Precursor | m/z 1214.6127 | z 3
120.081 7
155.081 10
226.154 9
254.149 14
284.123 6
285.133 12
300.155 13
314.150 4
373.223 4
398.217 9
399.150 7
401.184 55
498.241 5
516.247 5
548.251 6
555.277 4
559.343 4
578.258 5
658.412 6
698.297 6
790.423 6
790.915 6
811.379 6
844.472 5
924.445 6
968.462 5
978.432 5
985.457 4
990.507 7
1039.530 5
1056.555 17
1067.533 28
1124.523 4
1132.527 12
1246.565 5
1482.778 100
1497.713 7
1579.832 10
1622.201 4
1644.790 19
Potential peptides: {"DAIVNPDKDVPEGFYPGVM[+15.9949]PPFALPDADVAELVK": "tentative"}
Observed mass: 3640.816 Da
Peaks accounted for: 120.081 immonium F; 254.149 int. PGV; 284.123 int. PEG; 300.155 b3; 399.150 int. PDAD; 401.184 int. PGVM[+15.9949]; 555.277 int. PDKDV; 559.343 y5; 658.412 y6; 844.472 y8; 968.462 b9; 1039.530 y10-NH3; 1056.555 y10; 1067.533 b10; 1497.713 b14

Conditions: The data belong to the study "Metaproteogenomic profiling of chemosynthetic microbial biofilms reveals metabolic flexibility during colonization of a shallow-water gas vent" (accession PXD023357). Experimental condition: organism: microbial mat metagenome (Epsilon- and Gammaproteobacteria); material: filamentous microbial biofilm; setting: shallow-water marine gas vent, about 3 m depth; extract: total protein, Laemmli buffer and urea, in-gel trypsin digest; method: label-free nanoLC-MS/MS, C18, Q Exactive HF, data-dependent acquisition. enzyme=trypsin.